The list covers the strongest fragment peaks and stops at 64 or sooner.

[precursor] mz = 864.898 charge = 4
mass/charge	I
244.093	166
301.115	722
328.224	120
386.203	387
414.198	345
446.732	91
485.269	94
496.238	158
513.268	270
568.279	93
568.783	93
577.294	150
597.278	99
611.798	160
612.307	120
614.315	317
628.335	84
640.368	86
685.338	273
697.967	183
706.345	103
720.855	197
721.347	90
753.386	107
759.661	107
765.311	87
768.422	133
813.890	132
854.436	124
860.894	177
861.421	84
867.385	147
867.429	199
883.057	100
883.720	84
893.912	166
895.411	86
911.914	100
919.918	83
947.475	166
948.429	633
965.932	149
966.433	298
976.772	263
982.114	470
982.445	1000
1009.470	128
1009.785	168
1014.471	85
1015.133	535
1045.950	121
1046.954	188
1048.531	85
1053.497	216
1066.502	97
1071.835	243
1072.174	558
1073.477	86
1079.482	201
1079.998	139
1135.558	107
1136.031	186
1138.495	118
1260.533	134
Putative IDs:
1. DQGIVTPVKDQGQC(+57.02)GSC(+57.02)WAFSSTGALEGHHAR - very high
Modifications: carbamidomethylation on C14 and carbamidomethylation on C17; Formula: C145H222N46O49S2; Matched intensity: 66%; Backbone bonds with an ion: 19 of 31; Neutral mass: 3455.563 Da
Ion assignments: 577.29 y5 | 706.35 y6 | 947.48 y9 | 1048.53 y10 | 1135.56 y11 | 568.28 y11++ | 611.80 y12++ | 685.34 y13++ | 720.86 y14++ | 813.89 y15++ | 893.91 y16++ | 965.93 y18++ | 1045.95 y19++ | 1138.50 y21++ | 883.06 y24+++ | 948.43 y26+++ | 982.11 y27+++ | 1015.13 y28+++ | 1071.84 y30+++ | 244.09 b2 | 301.12 b3 | 414.20 b4 | 513.27 b5 | 614.32 b6 | 496.24 b5-NH3 | 386.20 a4 | 485.27 a5 | 568.78 y11++ 13C | 966.43 y18++ 13C | 982.45 y27+++ 13C | 1072.17 y30+++ 13C

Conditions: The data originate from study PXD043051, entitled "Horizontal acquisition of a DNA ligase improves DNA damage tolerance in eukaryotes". Sample origin: Adineta vaga. The peptides result from digestion with trypsin. Run on timsTOF Pro.